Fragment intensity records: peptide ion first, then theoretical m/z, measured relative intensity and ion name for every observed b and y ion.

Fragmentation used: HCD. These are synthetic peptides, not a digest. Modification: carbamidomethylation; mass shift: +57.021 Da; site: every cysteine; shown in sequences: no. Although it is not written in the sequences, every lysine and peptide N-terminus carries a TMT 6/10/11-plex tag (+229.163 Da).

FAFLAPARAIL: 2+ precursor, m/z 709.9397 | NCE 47
132.102: 5 [y1]
245.186: 3 [y2]
377.239: 65 [b1]
448.276: 71 [b2]
472.324: 6 [y4]
552.332: 10 [b8^2+]
595.344: 100 [b3]
640.414: 17 [y6]
708.428: 66 [b4]
711.451: 14 [y7]
779.465: 52 [b5]
824.535: 5 [y8]
947.555: 4 [b7]
971.604: 5 [y9]
1042.641: 9 [y10]

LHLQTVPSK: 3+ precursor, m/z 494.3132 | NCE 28
240.660: 1 [b2^2+]
280.684: 29 [y3^2+]
297.202: 2 [b3^2+]
330.218: 2 [y4^2+]
361.232: 27 [b4^2+]
376.276: 6 [y1]
411.755: 39 [b5^2+]
461.290: 7 [b6^2+]
463.308: 8 [y2]
480.313: 9 [b2]
560.361: 100 [y3]
593.397: 9 [b3]
659.429: 4 [y4]
721.456: 3 [b4]
760.477: 4 [y5]
822.503: 3 [b5]
921.572: 4 [b6]

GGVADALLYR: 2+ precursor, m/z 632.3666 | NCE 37
175.119: 63 [y1]
287.192: 7 [b1]
338.182: 9 [y2]
344.213: 10 [b2]
443.282: 15 [b3]
451.266: 5 [y3]
514.319: 10 [b4]
564.350: 4 [y4]
629.346: 100 [b5]
635.388: 100 [y5]
700.383: 74 [b6]
750.414: 7 [y6]
813.467: 66 [b7]
821.452: 9 [y7]
920.520: 3 [y8]
926.551: 26 [b8]
977.541: 8 [y9]

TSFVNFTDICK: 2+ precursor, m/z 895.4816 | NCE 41
331.218: 57 [b1]
376.276: 49 [y1]
418.250: 86 [b2]
536.306: 74 [y2]
565.318: 100 [b3]
649.390: 58 [y3]
664.387: 51 [b4]
764.417: 25 [y4]
778.430: 56 [b5]
865.465: 22 [y5]
925.498: 16 [b6]
1012.534: 14 [y6]
1026.546: 7 [b7]
1126.576: 14 [y7]
1141.573: 38 [b8]
1225.645: 5 [y8]
1254.657: 4 [b9]
1372.713: 2 [y9]
1414.687: 1 [b10]
1459.745: 3 [y10]